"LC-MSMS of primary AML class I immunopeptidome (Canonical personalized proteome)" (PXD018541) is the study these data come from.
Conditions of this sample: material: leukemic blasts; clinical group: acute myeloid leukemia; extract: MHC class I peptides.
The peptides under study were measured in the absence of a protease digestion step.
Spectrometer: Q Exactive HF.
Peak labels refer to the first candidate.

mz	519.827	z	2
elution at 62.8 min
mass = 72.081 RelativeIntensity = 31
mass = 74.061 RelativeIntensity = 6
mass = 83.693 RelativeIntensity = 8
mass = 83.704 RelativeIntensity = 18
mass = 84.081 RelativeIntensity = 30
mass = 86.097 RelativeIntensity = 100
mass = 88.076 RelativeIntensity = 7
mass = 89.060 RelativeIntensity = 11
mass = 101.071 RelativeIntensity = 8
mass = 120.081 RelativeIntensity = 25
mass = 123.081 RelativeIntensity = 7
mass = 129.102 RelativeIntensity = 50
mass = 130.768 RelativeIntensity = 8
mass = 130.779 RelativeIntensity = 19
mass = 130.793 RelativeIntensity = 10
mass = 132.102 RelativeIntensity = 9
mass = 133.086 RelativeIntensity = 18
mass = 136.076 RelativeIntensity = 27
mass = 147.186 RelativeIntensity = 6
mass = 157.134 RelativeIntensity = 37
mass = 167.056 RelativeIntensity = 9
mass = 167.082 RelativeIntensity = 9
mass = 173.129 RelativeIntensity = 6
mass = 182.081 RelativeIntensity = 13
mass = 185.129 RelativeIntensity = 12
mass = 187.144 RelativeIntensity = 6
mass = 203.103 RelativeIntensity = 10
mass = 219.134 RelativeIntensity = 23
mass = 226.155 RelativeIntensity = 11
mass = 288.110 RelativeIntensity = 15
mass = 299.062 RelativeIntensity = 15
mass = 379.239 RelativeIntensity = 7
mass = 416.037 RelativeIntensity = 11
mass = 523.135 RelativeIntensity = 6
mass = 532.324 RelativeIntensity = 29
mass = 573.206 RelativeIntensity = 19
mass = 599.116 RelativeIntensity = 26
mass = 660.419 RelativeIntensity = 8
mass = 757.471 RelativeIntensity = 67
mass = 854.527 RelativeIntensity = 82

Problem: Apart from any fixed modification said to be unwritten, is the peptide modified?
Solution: No modifications to list.

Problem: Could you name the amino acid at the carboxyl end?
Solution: Leucine or isoleucine (L/I).

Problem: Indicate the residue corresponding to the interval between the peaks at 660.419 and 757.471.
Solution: The distance between the peaks is 97.052, which fits the residue mass of proline (P), 97.053.

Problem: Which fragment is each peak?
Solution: {"132.102": "y1 +L", "532.324": "y4 +PRF", "660.419": "y5 +K", "757.471": "y6 +P", "854.527": "y7 +P", "185.129": "b2 +AL", "157.134": "a2", "226.155": "internal-PK", "84.081": "imm K-NH3", "86.097": "imm L/I", "120.081": "imm F"}

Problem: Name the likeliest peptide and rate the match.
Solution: ALPPKPRFL [0.99]

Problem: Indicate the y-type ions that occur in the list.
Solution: y1, y4, y5, y6 and y7.

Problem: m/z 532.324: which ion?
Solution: At m/z 532.324: y4, corresponding to the last 4 residues (PRFL), charge 1+.

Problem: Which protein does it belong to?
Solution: Zinc finger protein 217 (ZNF217, O75362), residues 965 to 973.

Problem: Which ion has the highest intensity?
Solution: The signal at m/z 86.097 is annotated imm L/I: the immonium ion of leucine or isoleucine.